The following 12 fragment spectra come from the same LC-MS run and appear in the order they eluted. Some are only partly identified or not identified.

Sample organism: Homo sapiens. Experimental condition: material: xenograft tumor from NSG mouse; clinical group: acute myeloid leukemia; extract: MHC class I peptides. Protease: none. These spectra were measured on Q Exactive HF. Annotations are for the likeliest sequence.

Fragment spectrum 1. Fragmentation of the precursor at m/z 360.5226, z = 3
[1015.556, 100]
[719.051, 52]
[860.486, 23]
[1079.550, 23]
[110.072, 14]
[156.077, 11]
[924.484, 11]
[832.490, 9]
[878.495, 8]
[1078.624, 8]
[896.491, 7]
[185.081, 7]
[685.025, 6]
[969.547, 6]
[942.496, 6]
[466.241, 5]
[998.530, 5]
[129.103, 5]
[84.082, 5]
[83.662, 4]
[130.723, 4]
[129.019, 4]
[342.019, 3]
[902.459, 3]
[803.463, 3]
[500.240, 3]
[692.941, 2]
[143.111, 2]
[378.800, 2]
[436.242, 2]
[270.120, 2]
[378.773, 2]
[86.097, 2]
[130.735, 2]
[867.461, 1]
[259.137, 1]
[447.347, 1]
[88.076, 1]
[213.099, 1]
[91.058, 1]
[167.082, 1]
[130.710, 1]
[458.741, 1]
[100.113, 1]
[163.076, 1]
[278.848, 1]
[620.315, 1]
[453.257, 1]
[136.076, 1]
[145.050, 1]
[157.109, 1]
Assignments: [(110.072, "immonium H"), (156.077, "y1"), (157.109, "b2(2+)"), (213.099, "y2"), (259.137, "b4(2+)"), (270.120, "y3"), (466.241, "y5"), (500.240, "b4-NH3"), (620.315, "y7"), (803.463, "b8-CH4SO"), (860.486, "b9-CH4SO"), (867.461, "b8"), (896.491, "a9"), (924.484, "b9"), (1079.550, "precursor")]
Leading candidate: RRM[Oxidation]GPPVGGH
Reliability: high
Error: +0.5 ppm; Explained intensity: 29%; Taxon: Homo sapiens

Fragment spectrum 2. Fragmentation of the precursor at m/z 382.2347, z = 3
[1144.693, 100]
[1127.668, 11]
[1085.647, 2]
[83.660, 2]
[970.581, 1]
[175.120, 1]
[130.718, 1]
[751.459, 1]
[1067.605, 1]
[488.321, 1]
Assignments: [(175.120, "y1"), (488.321, "y4"), (970.581, "b8"), (1144.693, "precursor")]
Leading candidate: RRSKEITVR
Reliability: high
Error: -1.2 ppm; Explained intensity: 85%; Taxon: Homo sapiens

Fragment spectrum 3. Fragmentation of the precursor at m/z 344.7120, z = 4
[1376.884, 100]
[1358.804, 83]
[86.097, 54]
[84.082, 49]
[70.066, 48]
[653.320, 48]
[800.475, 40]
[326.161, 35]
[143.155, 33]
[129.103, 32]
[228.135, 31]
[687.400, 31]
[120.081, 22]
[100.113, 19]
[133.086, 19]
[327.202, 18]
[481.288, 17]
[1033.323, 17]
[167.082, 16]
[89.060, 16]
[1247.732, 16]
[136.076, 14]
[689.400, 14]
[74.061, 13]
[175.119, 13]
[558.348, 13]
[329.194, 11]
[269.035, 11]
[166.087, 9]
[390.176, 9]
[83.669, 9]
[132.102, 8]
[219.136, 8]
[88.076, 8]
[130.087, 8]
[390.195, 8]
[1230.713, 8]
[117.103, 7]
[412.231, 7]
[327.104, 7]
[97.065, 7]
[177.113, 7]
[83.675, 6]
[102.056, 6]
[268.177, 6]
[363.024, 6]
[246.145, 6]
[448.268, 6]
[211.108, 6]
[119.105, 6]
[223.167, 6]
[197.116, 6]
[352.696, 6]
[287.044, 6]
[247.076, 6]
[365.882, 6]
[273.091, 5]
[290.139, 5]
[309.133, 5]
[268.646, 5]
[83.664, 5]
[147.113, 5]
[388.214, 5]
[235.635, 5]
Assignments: [(84.082, "immonium K-NH3"), (86.097, "immonium L/I"), (102.056, "immonium E"), (136.076, "immonium Y"), (175.119, "y1"), (268.177, "b2-NH3"), (448.268, "b3"), (558.348, "y4"), (800.475, "y6"), (1230.713, "y9-NH3"), (1247.732, "y9")]
Leading candidate: KRYKIENIRR
Reliability: very high
Error: -1.4 ppm; Explained intensity: 21%; Taxon: Homo sapiens

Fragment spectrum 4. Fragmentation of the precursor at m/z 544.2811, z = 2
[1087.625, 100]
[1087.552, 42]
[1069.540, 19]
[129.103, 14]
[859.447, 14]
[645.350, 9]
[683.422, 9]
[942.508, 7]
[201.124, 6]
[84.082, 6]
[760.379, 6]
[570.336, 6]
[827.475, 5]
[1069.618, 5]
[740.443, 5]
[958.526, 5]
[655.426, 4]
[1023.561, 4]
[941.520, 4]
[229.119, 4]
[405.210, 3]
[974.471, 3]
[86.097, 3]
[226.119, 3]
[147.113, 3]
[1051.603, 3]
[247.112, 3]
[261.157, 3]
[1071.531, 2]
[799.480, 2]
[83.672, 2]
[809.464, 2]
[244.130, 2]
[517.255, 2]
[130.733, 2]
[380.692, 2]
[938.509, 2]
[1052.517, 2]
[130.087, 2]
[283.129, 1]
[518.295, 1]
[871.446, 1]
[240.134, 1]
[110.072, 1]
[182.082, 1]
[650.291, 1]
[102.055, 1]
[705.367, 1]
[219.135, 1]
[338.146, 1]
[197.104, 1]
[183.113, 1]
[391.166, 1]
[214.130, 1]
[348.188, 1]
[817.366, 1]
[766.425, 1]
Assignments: [(84.082, "immonium K-NH3"), (102.055, "a1"), (201.124, "a2"), (229.119, "b2"), (247.112, "y2"), (380.692, "y6(2+)"), (517.255, "y4"), (645.350, "y5"), (760.379, "y6"), (859.447, "y7"), (938.509, "b8"), (958.526, "y8"), (1087.552, "precursor")]
Leading candidate: EVVDKRNPM
Reliability: very high
Error: -1.4 ppm; Explained intensity: 30%; Taxon: Homo sapiens

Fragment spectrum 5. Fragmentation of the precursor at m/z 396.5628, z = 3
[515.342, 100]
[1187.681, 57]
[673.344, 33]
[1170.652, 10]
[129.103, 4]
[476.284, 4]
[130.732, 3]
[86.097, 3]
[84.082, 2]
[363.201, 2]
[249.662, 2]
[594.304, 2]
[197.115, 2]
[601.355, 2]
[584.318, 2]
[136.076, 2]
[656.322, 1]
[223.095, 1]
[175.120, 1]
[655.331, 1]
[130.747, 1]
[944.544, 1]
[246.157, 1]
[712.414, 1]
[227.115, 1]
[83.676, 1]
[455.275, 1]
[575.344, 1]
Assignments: [(84.082, "immonium K-NH3"), (86.097, "immonium L/I"), (175.120, "y1"), (227.115, "b2-NH3"), (246.157, "y2"), (249.662, "y4-NH3(2+)"), (515.342, "y4"), (655.331, "b5-H2O"), (656.322, "b5-NH3"), (673.344, "b5"), (944.544, "y7"), (1187.681, "precursor")]
Leading candidate: SRWKDIRAR
Reliability: very high
Error: -1.5 ppm; Explained intensity: 84%; Taxon: Homo sapiens
Probable co-eluting peptide: GRLQEKLTSR (3+, m/z 396.57): y3 363.201, b4 455.275, y4 476.284, b5 584.318, b6 712.414

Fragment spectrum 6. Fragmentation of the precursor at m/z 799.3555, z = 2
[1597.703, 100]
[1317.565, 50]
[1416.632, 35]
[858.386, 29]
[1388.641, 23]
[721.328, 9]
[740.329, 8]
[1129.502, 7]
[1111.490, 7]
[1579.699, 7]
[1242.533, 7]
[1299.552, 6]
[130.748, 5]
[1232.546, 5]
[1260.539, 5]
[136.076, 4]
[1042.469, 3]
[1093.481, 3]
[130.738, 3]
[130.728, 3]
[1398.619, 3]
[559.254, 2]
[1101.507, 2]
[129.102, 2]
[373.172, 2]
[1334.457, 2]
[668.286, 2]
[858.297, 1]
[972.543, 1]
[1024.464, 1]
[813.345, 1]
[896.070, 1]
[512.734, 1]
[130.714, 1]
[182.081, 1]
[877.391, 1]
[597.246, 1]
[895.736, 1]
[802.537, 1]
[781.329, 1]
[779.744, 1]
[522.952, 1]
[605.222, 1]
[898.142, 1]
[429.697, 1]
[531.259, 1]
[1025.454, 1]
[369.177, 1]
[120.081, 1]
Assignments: [(120.081, "immonium F"), (136.076, "immonium Y"), (182.081, "y1"), (429.697, "b7(2+)"), (512.734, "b9-H2O(2+)"), (559.254, "int. PSSMGV"), (721.328, "b6"), (740.329, "y7"), (858.386, "b7"), (877.391, "y8"), (1024.464, "b9-H2O"), (1025.454, "b9-NH3"), (1042.469, "b9"), (1101.507, "a10"), (1111.490, "b10-H2O"), (1129.502, "b10"), (1232.546, "a11"), (1242.533, "b11-H2O"), (1260.539, "b11"), (1299.552, "b12-H2O"), (1317.565, "b12"), (1388.641, "a13"), (1398.619, "b13-H2O"), (1416.632, "b13"), (1597.703, "precursor")]
Leading candidate: SSFRQDHPSSMGVY
Reliability: very high
Error: -1.7 ppm; Explained intensity: 87%; Taxon: Homo sapiens

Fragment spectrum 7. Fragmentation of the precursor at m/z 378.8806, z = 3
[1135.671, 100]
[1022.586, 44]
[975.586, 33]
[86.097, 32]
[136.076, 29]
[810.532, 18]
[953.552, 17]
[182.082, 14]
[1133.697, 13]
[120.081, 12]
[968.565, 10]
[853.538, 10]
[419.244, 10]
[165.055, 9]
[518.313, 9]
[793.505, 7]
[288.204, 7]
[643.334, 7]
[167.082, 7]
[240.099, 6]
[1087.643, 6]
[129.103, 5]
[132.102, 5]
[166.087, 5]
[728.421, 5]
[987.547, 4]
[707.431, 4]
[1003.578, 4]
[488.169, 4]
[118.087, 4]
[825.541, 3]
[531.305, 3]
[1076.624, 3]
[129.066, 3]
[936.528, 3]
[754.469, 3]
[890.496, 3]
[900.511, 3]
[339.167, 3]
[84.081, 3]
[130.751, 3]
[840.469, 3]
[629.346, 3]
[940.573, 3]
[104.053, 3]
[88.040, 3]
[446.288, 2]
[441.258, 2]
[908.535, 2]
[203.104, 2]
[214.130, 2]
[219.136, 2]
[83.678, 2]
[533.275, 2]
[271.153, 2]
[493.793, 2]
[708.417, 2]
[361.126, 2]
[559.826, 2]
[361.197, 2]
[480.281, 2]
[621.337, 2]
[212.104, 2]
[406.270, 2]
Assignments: [(84.081, "immonium K-NH3"), (86.097, "immonium L/I"), (88.040, "immonium D"), (136.076, "immonium Y"), (182.082, "y1"), (214.130, "b2"), (707.431, "b7-H2O"), (708.417, "b7-NH3"), (936.528, "b9-NH3"), (953.552, "b9")]
Leading candidate: GRIKVNGIDY
Reliability: low

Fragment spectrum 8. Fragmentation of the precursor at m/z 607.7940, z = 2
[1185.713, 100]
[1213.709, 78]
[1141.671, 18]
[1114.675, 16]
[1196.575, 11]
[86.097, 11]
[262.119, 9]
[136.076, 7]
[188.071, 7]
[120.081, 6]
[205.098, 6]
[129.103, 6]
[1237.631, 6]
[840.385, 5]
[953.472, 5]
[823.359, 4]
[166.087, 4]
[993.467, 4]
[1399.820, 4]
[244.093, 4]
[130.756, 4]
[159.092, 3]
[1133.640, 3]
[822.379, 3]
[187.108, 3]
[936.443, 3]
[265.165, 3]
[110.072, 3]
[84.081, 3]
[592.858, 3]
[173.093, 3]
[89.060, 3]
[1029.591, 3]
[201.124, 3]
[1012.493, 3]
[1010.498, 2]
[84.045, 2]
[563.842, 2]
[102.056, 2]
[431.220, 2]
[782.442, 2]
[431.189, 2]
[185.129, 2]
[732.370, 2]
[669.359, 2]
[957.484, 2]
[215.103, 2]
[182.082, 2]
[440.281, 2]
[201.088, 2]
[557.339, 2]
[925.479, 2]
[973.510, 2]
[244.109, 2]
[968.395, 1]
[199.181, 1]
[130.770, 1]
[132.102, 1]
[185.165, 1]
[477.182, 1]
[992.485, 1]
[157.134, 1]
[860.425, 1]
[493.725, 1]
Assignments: [(84.045, "immonium E-H2O"), (86.097, "immonium L/I"), (102.056, "immonium E"), (159.092, "immonium W"), (205.098, "y1"), (244.109, "y2-H2O"), (262.119, "y2"), (822.379, "b7-H2O"), (823.359, "b7-NH3"), (840.385, "b7"), (925.479, "a8"), (936.443, "b8-NH3"), (953.472, "b8"), (957.484, "y8"), (992.485, "b9-H2O"), (993.467, "b9-NH3"), (1010.498, "b9")]
Leading candidate: QEARPEEIGW
Reliability: high
Error: +0.6 ppm; Explained intensity: 17%; Taxon: Homo sapiens

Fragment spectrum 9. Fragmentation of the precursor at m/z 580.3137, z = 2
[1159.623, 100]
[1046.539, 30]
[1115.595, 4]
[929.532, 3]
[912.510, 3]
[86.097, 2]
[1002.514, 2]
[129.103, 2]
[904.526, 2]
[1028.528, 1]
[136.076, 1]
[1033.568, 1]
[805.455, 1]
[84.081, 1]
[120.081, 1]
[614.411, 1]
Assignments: [(86.097, "immonium L/I"), (614.411, "y5"), (912.510, "y7-NH3"), (929.532, "y7"), (1028.528, "b8"), (1159.623, "precursor")]
Leading candidate: TEWERVARL
Reliability: high
Error: -1.5 ppm; Explained intensity: 71%; Taxon: Homo sapiens

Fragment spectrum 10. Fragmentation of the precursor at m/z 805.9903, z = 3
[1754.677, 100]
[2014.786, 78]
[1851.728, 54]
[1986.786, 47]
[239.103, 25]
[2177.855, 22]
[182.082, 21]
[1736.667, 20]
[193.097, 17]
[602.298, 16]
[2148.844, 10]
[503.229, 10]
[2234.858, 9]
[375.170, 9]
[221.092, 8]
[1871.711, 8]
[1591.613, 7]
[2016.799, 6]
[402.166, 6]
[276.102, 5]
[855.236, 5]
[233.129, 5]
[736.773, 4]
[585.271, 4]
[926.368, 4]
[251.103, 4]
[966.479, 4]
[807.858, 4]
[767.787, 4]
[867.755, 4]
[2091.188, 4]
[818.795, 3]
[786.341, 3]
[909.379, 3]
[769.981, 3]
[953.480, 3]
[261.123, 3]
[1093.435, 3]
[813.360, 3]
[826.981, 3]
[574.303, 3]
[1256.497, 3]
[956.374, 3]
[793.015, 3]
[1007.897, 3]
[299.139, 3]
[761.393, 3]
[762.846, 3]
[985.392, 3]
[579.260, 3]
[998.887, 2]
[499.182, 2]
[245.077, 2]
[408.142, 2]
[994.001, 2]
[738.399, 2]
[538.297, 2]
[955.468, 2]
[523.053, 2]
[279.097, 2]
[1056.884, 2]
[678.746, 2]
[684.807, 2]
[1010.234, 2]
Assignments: [(182.082, "y1"), (193.097, "a2"), (221.092, "b2"), (233.129, "int. PY-CO"), (239.103, "y2"), (245.077, "int. ED"), (251.103, "int. YD-CO"), (261.123, "int. PY"), (279.097, "int. YD"), (402.166, "y3"), (408.142, "int. YED"), (499.182, "b4"), (926.368, "b15(2+)"), (998.887, "b16-H2O(2+)"), (1007.897, "b16(2+)"), (1736.667, "b14-H2O"), (1754.677, "b14"), (1851.728, "b15"), (1986.786, "a16"), (2014.786, "b16"), (2177.855, "b17"), (2234.858, "b18")]
Leading candidate: YGYDYHDYRGGYEDPYYGY
Reliability: high
Error: +4.1 ppm; Explained intensity: 72%; Taxon: Homo sapiens

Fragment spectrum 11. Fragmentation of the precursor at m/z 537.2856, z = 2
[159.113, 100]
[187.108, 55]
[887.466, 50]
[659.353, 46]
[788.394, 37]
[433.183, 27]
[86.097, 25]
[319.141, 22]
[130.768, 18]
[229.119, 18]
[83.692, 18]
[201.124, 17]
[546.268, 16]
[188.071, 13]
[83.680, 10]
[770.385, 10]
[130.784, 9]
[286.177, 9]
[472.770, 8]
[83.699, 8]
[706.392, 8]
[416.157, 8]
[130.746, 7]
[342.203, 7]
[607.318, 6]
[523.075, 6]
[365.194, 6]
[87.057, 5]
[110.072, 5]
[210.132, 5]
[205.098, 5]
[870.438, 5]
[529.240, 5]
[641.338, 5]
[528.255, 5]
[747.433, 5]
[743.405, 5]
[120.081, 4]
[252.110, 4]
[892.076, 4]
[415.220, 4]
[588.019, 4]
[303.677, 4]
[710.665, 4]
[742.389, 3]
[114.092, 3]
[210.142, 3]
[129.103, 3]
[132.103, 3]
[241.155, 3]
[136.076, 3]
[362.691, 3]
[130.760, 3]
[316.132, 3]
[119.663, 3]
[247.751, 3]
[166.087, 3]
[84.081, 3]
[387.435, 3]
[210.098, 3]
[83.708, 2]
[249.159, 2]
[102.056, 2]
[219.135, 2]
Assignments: [(86.097, "immonium L/I"), (87.057, "immonium N"), (102.056, "immonium E"), (110.072, "immonium H"), (136.076, "immonium Y"), (159.113, "a2"), (187.108, "b2"), (201.124, "int. VE-CO"), (229.119, "int. VE"), (252.110, "int. NH"), (286.177, "b3"), (319.141, "y2"), (342.203, "int. VEL"), (365.194, "int. INH"), (415.220, "b4"), (416.157, "y3-NH3"), (433.183, "y3"), (528.255, "y4-H2O"), (529.240, "y4-NH3"), (546.268, "y4"), (659.353, "y5"), (770.385, "y6-H2O"), (788.394, "y6"), (870.438, "y7-NH3"), (887.466, "y7")]
Leading candidate: SVVELINHY
Reliability: very high
Error: +1.2 ppm; Explained intensity: 70%

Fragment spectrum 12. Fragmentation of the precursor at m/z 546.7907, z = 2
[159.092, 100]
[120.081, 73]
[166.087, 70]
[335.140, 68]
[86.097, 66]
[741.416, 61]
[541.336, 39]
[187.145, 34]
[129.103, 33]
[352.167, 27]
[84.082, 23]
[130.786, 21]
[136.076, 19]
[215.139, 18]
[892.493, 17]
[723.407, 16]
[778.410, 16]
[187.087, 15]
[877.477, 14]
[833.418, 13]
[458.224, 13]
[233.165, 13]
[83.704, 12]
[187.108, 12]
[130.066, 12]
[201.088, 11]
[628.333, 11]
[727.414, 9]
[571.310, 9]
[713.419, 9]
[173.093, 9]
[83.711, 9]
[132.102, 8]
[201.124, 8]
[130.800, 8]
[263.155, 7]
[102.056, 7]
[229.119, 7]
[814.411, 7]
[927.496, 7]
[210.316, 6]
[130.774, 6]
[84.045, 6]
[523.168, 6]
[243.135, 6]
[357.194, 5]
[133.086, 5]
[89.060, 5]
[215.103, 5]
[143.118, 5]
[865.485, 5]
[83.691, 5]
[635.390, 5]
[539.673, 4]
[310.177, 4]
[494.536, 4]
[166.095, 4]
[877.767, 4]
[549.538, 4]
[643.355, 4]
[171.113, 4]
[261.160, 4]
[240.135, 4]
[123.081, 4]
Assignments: [(84.045, "immonium E-H2O"), (84.082, "immonium K-NH3"), (86.097, "immonium L/I"), (102.056, "immonium E"), (120.081, "immonium F"), (143.118, "int. IG-CO"), (159.092, "immonium W"), (166.087, "y1"), (171.113, "int. IG"), (173.093, "a2"), (201.088, "b2"), (215.139, "int. EI-CO"), (243.135, "int. EI"), (352.167, "y2"), (357.194, "int. GLW"), (458.224, "b4"), (571.310, "b5"), (628.333, "b6"), (713.419, "a7"), (723.407, "b7-H2O"), (741.416, "b7"), (892.493, "y7"), (927.496, "b8")]
Leading candidate: AEKEIGLWF
Reliability: very high
Error: +1.6 ppm; Explained intensity: 55%; Taxon: Homo sapiens